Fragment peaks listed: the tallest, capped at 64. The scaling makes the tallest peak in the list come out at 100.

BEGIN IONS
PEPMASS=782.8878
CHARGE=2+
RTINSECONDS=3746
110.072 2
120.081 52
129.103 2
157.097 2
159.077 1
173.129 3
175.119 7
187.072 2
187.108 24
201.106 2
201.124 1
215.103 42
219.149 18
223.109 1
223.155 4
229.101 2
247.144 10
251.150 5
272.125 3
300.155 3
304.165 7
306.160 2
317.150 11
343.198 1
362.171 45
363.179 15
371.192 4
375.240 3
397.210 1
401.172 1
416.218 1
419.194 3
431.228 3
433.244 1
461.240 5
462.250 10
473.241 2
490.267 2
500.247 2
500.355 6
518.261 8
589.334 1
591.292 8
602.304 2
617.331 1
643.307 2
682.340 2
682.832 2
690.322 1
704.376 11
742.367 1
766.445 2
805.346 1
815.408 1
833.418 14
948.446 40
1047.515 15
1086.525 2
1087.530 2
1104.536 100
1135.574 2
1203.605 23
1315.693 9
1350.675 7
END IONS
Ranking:
1) DVFVGVDELEVGMR [very strong]
Modified residues: none
Protein: Peptidyl-prolyl cis-trans isomerase (GPY51_12355, A0A6L9JK86)
Position in protein: 82-95
Taxon: Photorhabdus laumondii
Observed mass: 1563.761 Da
Order not shown by the fragments: D1-V2
Matched peaks: 120.081 immonium F, 129.103 internal VG-28, 157.097 internal VG, 175.119 y1, 187.108 a2, 215.103 b2, 219.149 internal VF-28, 247.144 internal VF, 272.125 internal GVD, 304.165 internal FVG, 306.160 y2, 362.171 b3, 363.179 y3, 371.192 internal VGVD, 401.172 internal GVDE, 433.244 a4, 461.240 b4, 462.250 y4, 490.267 a5, 500.247 b5-18, 518.261 b5, 589.334 a6, 591.292 y5, 602.304 y11(2+), 617.331 b6, 704.376 y6, 815.408 y7-18, 833.418 y7, 948.446 y8, 1047.515 y9, 1086.525 y10-18, 1087.530 y10-18 13C, 1104.536 y10, 1203.605 y11, 1350.675 y12

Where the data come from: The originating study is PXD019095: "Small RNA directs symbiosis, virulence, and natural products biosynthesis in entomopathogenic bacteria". The sample was obtained from Photorhabdus laumondii. Protease used: trypsin. Measurements were performed with Q Exactive as the instrument.